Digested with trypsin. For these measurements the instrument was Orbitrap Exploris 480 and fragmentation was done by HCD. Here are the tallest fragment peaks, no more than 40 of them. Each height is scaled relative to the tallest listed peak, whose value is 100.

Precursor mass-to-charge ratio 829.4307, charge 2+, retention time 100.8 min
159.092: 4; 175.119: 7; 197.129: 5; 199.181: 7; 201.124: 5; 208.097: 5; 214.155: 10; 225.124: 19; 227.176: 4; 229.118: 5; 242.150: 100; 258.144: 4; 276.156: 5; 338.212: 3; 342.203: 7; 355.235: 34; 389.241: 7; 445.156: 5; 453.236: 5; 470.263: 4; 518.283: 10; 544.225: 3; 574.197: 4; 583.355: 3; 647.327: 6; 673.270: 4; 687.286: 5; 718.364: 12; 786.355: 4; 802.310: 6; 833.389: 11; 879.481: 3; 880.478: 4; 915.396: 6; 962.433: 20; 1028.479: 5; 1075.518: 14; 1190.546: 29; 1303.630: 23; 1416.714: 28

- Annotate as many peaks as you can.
  276.156 y2 +EK; 389.241 y3 +I; 518.283 y4 +E; 647.327 y5 +E; 718.364 y6 +A; 833.389 y7 +D; 962.433 y8 +E; 1075.518 y9 +I; 1190.546 y10 +D; 1303.630 y11 +L; 1416.714 y12 +L; 242.150 b2 +IQ; 355.235 b3 +L; 258.144 y2-18; 225.124 b2-17; 338.212 b3-17; 214.155 a2; 199.181 internal LL-28; 201.124 internal LD-28; 227.176 internal LL; 229.118 internal LD; 342.203 internal LLD; 445.156 internal EDAE; 470.263 internal QLLD

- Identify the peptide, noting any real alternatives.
  IQLLDIEDAEEIEK - 99%

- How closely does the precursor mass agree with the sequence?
  By calculation the m/z is 829.4302, which means an error of +0.6 ppm.

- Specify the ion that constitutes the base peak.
  m/z 242.150 is assigned as b2, that is, the first 2 residues (IQ), charge 1+.

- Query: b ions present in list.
  b2 and b3.

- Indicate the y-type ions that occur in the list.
  y2, y3, y4, y5, y6, y7, y8, y9, y10, y11 and y12.